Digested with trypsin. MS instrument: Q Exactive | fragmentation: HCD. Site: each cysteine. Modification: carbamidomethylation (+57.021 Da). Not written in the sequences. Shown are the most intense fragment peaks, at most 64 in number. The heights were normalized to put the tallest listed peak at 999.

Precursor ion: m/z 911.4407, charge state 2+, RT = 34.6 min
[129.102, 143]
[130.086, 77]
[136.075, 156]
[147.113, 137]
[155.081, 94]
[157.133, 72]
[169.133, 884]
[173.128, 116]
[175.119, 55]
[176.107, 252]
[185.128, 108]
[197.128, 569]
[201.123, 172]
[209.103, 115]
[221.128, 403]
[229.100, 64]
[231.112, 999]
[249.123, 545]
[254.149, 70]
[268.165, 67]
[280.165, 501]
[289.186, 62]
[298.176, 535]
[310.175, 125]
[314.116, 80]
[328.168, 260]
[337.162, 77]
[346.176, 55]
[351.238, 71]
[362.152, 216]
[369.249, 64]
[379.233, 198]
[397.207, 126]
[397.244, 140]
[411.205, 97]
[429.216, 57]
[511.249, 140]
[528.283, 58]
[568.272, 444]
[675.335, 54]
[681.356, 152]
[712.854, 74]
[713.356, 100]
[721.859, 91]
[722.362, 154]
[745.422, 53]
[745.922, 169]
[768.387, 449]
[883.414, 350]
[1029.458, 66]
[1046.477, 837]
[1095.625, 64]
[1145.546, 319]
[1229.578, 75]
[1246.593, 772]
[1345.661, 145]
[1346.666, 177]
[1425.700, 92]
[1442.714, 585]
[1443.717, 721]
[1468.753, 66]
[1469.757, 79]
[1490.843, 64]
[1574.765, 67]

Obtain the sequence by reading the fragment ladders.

The neutral mass calculated from the precursor m/z 911.4407 and charge 2+ is 1820.867 Da.

The y series is read from the C-terminus and starts from water plus a proton (19.018):
y1 147.113: +128.095 = K
y2 310.175: +163.062 = Y
y3 397.207: +87.032 = S
y4 511.249: +114.042 = N
y5 568.272: +57.023 = G
y6 681.356: +113.084 = L/I
y7 768.387: +87.031 = S
y8 883.414: +115.027 = D
y9 1046.477: +163.063 = Y
y10 1145.546: +99.069 = V
y11 1246.593: +101.047 = T
y12 1345.661: +99.068 = V
y13 1442.714: +97.053 = P
End of the y ladder to MH+: 379.16 = a gap that this step does not resolve

Reading, N- to C-terminus: [gap 379.16]PVTVYDSLGNSYK (unresolved stretches are given as masses). Read L as L or I.

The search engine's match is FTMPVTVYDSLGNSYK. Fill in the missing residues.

- FTM: calculated 379.157, observed 379.16
Whole peptide: calculated 1820.865 Da, measured 1820.867.

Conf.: 99%
Identified fragments:
129.10: y1-H2O
130.09: y1-NH3
136.08: imm Y
147.11: y1
169.13: internal PV-CO
173.13: internal VT-CO
197.13: internal PV
201.12: internal VT
221.13: a2
229.10: internal MP
231.11: b2-H2O
249.12: b2
280.17: internal PVT-H2O
298.18: internal PVT
310.18: y2
328.17: internal MPV
362.15: b3-H2O
397.21: y3
397.24: internal PVTV
429.22: internal TMPV
511.25: y4
568.27: y5
675.34: internal PVTVYD
681.36: y6
712.85: y13-H2O 2+
713.36: y13-H2O 2+ iso1
721.86: y13 2+
722.36: y13 2+ iso1
768.39: y7
883.41: y8
1029.46: y9-NH3
1046.48: y9
1145.55: y10
1246.59: y11
1345.66: y12
1346.67: y12 iso1
1442.71: y13
1443.72: y13 iso1